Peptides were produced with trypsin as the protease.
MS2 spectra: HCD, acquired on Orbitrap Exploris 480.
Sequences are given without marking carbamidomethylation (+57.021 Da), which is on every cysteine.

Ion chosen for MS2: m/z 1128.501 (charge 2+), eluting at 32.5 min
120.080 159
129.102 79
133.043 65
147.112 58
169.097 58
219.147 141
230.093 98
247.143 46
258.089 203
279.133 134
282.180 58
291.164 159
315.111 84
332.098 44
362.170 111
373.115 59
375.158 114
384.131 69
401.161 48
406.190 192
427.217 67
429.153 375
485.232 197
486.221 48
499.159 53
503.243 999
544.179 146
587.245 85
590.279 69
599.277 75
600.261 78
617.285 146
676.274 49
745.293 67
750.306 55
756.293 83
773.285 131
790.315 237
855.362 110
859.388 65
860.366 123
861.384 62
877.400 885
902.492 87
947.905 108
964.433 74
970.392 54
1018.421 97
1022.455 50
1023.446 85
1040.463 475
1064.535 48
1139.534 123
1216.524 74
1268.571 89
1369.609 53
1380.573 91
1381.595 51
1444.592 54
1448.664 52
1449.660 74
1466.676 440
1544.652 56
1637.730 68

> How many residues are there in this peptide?
It has 20 residues.

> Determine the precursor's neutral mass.
Take the m/z, subtract 1.00728, multiply what remains by 2, and you get 2254.987 Da.

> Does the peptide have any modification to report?
Yes, it carries deamidation on N17.

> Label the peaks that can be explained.
503.243  y5
877.400  y8
1040.463  y9
1466.676  y13
429.153  int. PCGN
790.315  b7
258.089  int. PC
485.232  y5-H2O
406.190  y4
291.164  y3
120.080  F immonium
617.285  y6
219.147  a2
773.285  b7-NH3
860.366  y8-NH3
1139.534  y10
362.170  b3
947.905  y17^2
230.093  int. PC-CO
1268.571  y11
587.245  int. PYNPN[Deamidated]
1023.446  y9-NH3
315.111  int. PCG
129.102  y1-H2O
600.261  y6-NH3
599.277  y6-H2O
1216.524  b11
1449.660  y13-NH3
590.279  int. PTEVY
1637.730  y15
427.217  int. PTEV
133.043  C(cam) immonium
859.388  y8-H2O
373.115  int. DPC
147.112  y1
970.392  b9-H2O
1369.609  y12
1448.664  y13-H2O
1022.455  y9-H2O
676.274  b6
486.221  y5-NH3
247.143  b2
332.098  int. CGN

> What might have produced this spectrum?
FVDPCGNPTEVYPYNPN[Deamidated]GSK, probability 99%

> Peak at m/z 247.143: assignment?
m/z 247.143, ion b2, the first 2 residues (FV), charge 1+.

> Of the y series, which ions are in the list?
y1, y3, y4, y5, y6, y8, y9, y10, y11, y12, y13, y15 and y17.